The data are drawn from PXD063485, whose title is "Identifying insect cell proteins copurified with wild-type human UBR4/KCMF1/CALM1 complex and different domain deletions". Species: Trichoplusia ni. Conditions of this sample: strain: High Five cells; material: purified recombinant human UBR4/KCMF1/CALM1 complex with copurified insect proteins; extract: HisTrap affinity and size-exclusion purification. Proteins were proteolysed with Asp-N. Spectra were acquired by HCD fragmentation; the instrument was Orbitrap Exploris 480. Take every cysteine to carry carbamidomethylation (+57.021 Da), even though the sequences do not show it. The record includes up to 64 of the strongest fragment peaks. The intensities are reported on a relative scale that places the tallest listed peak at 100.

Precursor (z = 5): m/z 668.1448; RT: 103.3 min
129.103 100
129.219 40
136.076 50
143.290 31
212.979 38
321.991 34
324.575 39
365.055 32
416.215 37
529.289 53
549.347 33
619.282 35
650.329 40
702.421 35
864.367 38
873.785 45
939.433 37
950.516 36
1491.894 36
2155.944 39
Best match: (+42.01)-TMKSEVLELETKIINHEAYGTSYKWAPR
P(correct): 0.60
Marked peaks: y4 (529.289); y11²⁺ (650.329); y22³⁺ (873.785); b5 (619.282); b7²⁺ (416.215); immonium Y (136.076)